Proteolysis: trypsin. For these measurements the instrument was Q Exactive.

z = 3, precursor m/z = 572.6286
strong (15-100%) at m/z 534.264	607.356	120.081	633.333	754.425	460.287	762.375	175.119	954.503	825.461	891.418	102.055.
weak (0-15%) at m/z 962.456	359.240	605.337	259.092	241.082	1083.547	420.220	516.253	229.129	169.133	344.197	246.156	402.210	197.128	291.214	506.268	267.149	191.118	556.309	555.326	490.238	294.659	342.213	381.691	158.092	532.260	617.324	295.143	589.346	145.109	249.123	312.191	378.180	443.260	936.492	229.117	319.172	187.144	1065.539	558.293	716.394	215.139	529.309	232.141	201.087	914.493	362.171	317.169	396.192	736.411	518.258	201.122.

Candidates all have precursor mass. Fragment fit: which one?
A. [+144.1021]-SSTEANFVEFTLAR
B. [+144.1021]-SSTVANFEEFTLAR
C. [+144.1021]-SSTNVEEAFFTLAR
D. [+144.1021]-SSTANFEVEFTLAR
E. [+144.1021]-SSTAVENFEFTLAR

Option C, [+144.1021]-SSTNVEEAFFTLAR. In terms of matched b and y ions, the counts are 9 for A, 9 for B, 17 for C, 9 for D and 9 for E.

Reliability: almost certain
Matched peaks: 175.119 = y1, 246.156 = y2, 359.240 = y3, 460.287 = y4, 607.356 = y5, 754.425 = y6, 825.461 = y7, 954.503 = y8, 1083.547 = y9, 232.141 = b1, 319.172 = b2, 420.220 = b3, 534.264 = b4, 633.333 = b5, 762.375 = b6, 891.418 = b7, 962.456 = b8, 158.092 = y1-NH3, 229.129 = y2-NH3, 342.213 = y3-NH3, 443.260 = y4-NH3, 589.346 = y5-H2O, 736.411 = y6-H2O, 936.492 = y8-H2O, 1065.539 = y9-H2O, 402.210 = b3-H2O, 516.253 = b4-H2O, 506.268 = a4, 605.337 = a5, 187.144 = int(TL-CO), 197.128 = int(TL-H2O), 201.087 = int(EA), 201.122 = int(VE-CO), 215.139 = int(TL), 229.117 = int(VE), 241.082 = int(EE-H2O), 249.123 = int(FT), 259.092 = int(EE), 267.149 = int(FF-CO), 295.143 = int(FF), 378.180 = int(FFT-H2O), 396.192 = int(FFT), 102.055 = immonium E, 120.081 = immonium F, 145.109 = cleaved tag